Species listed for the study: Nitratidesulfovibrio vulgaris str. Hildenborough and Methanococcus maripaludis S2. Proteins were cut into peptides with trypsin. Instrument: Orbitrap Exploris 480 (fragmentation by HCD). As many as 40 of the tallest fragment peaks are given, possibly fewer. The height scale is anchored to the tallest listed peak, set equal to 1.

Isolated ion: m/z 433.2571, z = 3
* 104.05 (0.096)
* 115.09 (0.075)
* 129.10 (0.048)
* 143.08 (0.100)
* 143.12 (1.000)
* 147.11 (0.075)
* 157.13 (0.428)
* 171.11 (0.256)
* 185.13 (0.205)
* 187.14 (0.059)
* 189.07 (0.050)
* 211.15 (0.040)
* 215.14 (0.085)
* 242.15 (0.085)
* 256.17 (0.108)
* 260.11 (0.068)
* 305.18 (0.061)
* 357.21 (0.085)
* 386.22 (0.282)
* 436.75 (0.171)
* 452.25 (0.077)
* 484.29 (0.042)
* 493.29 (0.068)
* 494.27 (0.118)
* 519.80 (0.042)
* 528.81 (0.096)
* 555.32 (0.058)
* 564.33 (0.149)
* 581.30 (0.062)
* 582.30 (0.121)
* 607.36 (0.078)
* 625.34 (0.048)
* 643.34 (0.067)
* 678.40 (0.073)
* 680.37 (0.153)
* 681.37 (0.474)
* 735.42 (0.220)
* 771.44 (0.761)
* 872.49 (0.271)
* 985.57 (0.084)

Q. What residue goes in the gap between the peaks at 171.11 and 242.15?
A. gap=71.04; residue=alanine (A); residue mass=71.04

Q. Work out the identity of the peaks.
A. y1 147.11, y6 771.44, y6^2 386.22, y7 872.49, y7^2 436.75, y8 985.57, y8^2 493.29, y9^2 528.81, y10^2 564.33, b2 171.11, b3 242.15, y1-H2O 129.10, y8-H2O^2 484.29, y9-H2O^2 519.80, y10-H2O^2 555.32, a2 143.12, int. AA-CO 115.09, int. AA 143.08, int. LT-CO 187.14, int. LT 215.14, int. IAA 256.17, int. AALT 357.21, int. PERIE 625.34

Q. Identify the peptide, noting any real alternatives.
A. GIAALTPERIEK
Match confidence: near certain, 99%
Not ruled out: none close
Likely also present: AIVEFTGK (2+, m/z 432.75): b2 185.13, y3 305.18, y4 452.25, y5 581.30, y6 680.37